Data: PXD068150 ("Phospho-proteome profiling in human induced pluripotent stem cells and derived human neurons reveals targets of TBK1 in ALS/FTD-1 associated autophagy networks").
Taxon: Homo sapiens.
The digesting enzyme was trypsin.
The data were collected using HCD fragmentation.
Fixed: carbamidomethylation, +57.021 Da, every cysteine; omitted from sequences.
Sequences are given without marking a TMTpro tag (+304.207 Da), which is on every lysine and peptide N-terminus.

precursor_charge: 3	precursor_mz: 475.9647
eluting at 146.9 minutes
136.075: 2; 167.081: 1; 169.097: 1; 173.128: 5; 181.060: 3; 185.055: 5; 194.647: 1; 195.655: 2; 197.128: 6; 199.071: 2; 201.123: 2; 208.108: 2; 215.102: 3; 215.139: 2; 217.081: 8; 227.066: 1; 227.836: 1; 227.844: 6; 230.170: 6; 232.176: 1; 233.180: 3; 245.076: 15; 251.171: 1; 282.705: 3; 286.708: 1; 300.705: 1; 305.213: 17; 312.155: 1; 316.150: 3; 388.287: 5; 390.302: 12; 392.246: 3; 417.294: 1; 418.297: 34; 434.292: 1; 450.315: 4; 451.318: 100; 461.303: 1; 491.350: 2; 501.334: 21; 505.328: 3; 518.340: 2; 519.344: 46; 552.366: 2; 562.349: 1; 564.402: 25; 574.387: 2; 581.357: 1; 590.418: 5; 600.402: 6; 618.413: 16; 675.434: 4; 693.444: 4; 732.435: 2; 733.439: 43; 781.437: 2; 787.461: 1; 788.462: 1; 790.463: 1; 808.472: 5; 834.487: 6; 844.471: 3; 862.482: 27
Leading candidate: LTVDELK
Reliability: low
Alternatives: ITVDELK [low]
Neutral mass: 1424.872 Da
Annotated peaks (first sequence):
m/z 173.128: int TV-CO
m/z 201.123: int TV
m/z 215.102: int VD
m/z 217.081: int DE-CO
m/z 227.066: int DE-H2O
m/z 245.076: int DE
m/z 282.705: y2^2
m/z 305.213: whole tag
m/z 316.150: int TVD
m/z 390.302: a1
m/z 418.297: b1
m/z 434.292: y1-NH3
m/z 451.318: y1
m/z 491.350: a2
m/z 501.334: b2-H2O
m/z 519.344: b2
m/z 564.402: y2
m/z 590.418: a3
m/z 600.402: b3-H2O
m/z 618.413: b3
m/z 675.434: y3-H2O
m/z 693.444: y3
m/z 733.439: b4
m/z 790.463: y4-H2O
m/z 808.472: y4
m/z 834.487: a5
m/z 844.471: b5-H2O
m/z 862.482: b5